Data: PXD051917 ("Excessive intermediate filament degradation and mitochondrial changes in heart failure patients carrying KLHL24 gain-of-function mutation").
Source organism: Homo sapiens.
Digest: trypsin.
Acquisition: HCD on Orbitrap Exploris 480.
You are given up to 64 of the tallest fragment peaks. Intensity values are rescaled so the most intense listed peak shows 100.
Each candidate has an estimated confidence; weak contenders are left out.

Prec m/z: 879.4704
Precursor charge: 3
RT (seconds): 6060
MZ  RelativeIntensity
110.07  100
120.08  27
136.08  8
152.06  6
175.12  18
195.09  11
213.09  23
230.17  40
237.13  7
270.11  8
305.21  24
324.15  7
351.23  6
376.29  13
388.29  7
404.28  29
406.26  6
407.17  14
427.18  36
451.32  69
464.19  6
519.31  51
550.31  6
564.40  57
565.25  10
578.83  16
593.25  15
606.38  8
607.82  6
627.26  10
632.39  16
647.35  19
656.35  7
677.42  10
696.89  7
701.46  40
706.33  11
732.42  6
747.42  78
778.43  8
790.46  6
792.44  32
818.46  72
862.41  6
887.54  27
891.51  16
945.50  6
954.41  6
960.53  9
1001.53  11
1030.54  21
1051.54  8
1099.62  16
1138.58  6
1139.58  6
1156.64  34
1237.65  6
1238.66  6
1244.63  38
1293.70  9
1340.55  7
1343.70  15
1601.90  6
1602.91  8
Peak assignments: 451.32 is y1 +K(tmtpro) | 564.40 is y2 +L | 701.46 is y3 +H | 351.23 is y3++ | 887.54 is y4 +W | 1099.62 is y6 +PD | 550.31 is y6++ | 1156.64 is y7 +G | 578.83 is y7++ | 1293.70 is y8 +H | 647.35 is y8++ | 696.89 is y9++ +V | 945.50 is y14++ | 404.28 is b1 +(tmtpro)-V | 519.31 is b2 +D | 632.39 is b3 +I | 747.42 is b4 +D | 818.46 is b5 +A | 1030.54 is b7 +PD | 1244.63 is b9 +VD | 1343.70 is b10 +V | 376.29 is a1 | 790.46 is a5 | 195.09 is internal HG | 213.09 is internal PD | 237.13 is internal VH | 270.11 is internal GPD | 324.15 is internal WH | 407.17 is internal HGPD | 427.18 is internal PDVD | 110.07 is immonium H | 305.21 is cleaved tag
Suggested sequence: (tmtpro)-VDIDAPDVDVHGPDWHLK(tmtpro) - 99%
Formula: C107[13C]14H184N26[15N]4O35 | Mass error: +0.1 ppm | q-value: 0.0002 | Protein match: Neuroblast differentiation-associated protein AHNAK (AHNAK, Q09666) | Order taken from the database: P6-D7, V8-D9, P13-D14